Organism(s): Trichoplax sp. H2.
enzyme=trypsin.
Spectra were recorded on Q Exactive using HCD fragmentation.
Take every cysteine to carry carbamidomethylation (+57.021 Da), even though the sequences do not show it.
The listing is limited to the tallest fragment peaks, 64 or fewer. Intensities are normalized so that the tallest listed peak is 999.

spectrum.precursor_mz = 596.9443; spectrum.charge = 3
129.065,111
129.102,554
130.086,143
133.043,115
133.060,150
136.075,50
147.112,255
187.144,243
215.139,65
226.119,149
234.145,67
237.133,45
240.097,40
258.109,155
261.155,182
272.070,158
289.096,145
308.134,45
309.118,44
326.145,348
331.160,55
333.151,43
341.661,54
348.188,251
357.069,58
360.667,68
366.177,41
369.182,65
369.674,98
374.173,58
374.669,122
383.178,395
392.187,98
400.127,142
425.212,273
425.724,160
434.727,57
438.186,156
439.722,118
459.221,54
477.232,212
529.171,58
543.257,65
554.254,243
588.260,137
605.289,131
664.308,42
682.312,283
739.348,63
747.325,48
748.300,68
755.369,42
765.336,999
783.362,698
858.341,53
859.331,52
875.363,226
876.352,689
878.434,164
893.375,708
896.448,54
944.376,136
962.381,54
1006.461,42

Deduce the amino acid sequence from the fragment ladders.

At charge 3+, a precursor m/z of 596.9443 gives a neutral mass of 1787.811 Da.

With water plus a proton (19.018) as the starting point, the y ladder from the C-terminus reads:
y1 147.112: +128.094 = K
y2 261.155: +114.043 = N
y3 348.188: +87.033 = S
y4 477.232: +129.044 = E
y5 605.289: +128.057 = Q
y7 893.375: +288.086 = maybe C(+57.02) + Q; order not shown
y8 1006.461: +113.086 = L/I
Beyond the last y ion, up to the whole peptide (MH+): 782.36 = a gap (residues unknown)

b series, read from the N-terminus, beginning at a proton (1.007):
b? 326.145: +325.138 = a gap (residues unknown)
b? 425.212: +99.067 = V
b? 554.254: +129.042 = E
b? 682.312: +128.058 = Q
b? 783.362: +101.050 = T
b? 896.448: +113.086 = L/I

These singly charged ions give only part of the sequence: (325.138 Da)VEQTL(288.086 Da)QESNK. Mass does not tell L from I, so L stands for either.

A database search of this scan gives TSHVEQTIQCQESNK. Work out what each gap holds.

- TSH: calculated 325.139, observed 325.138
- QC[+57.0215]: calculated 288.089, observed 288.086
Whole peptide: calculated 1787.811 Da, measured 1787.811.

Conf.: 0.99
What each peak is:
m/z 129.102: y_1-H2O
m/z 130.086: y_1-NH3
m/z 133.043: imm. C(cam)
m/z 147.112: y_1
m/z 187.144: internal TI-CO
m/z 215.139: internal TI
m/z 237.133: internal HV
m/z 240.097: internal EQ-H2O
m/z 258.109: internal EQ
m/z 261.155: y_2
m/z 289.096: internal QC
m/z 308.134: b_3-H2O
m/z 326.145: b_3
m/z 331.160: y_3-NH3
m/z 333.151: b_6-NH3²⁺
m/z 341.661: b_6²⁺
m/z 348.188: y_3
m/z 366.177: internal HVE
m/z 383.178: b_7-H2O²⁺
m/z 392.187: b_7²⁺
m/z 425.212: b_4
m/z 438.186: y_7-H2O²⁺
m/z 439.722: b_8-H2O²⁺
m/z 459.221: y_4-H2O
m/z 477.232: y_4
m/z 554.254: b_5
m/z 588.260: y_5-NH3
m/z 605.289: y_5
m/z 664.308: b_6-H2O
m/z 682.312: b_6
m/z 748.300: y_6-NH3
m/z 755.369: a_7
m/z 783.362: b_7
m/z 875.363: y_7-H2O
m/z 876.352: y_7-NH3
m/z 878.434: b_8-H2O
m/z 893.375: y_7
m/z 896.448: b_8
m/z 1006.461: y_8